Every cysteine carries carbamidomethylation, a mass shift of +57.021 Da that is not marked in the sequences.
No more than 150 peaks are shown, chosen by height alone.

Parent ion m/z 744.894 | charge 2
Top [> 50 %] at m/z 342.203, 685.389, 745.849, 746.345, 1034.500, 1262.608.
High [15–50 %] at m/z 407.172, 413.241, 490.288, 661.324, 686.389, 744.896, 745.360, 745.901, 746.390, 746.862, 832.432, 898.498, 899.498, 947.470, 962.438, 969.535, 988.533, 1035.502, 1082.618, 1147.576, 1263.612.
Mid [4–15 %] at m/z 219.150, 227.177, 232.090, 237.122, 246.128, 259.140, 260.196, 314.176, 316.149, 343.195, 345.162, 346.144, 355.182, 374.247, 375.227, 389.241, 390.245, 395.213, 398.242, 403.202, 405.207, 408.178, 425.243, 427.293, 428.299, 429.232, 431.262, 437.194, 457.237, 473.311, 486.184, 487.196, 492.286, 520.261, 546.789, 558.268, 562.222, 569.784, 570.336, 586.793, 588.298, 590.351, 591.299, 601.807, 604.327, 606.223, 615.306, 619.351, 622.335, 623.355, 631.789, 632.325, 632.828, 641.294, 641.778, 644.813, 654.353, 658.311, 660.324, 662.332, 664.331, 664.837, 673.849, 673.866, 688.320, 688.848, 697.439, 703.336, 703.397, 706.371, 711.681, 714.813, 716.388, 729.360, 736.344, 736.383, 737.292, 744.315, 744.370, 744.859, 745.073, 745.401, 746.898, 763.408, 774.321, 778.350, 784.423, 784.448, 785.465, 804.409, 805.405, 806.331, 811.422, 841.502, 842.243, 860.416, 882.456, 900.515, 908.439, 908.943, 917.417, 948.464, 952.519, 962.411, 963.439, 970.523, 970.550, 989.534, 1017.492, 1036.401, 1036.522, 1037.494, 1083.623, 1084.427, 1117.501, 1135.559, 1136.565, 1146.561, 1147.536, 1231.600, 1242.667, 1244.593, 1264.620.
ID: IIDLSDENVTELK (prob. 50%); or LIDLSDENVTELK (prob. 50%)
Annotation (first sequence): y_2 at 260.196, y_3 at 389.241, y_4 at 490.288, y_6 at 703.397, y_7 at 832.432, y_8 at 947.470, y_9 at 1034.500, y_10 at 1147.576, y_11 at 1262.608, b_2 at 227.177, b_3 at 342.203, y_6-H2O at 685.389, y_6-H2O(2+) at 343.195, y_9-NH3 at 1017.492, y_11-H2O at 1244.593, prec-NH3(2+) at 736.383, prec(2+) at 744.896, internal DLS at 316.149, internal IDLS at 429.232, y_3 iso1 at 390.245, y_6-H2O iso1 at 686.389, prec(2+) iso1 at 745.401, y_9 iso1 at 1035.502, y_11 iso1 at 1263.612, y_11 iso2 at 1264.620

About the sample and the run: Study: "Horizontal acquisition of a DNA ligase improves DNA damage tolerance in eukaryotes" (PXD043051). Origin (species): Adineta vaga. Experimental condition: material: whole animal soluble protein extract. The peptides result from digestion with trypsin. Spectra from timsTOF Pro.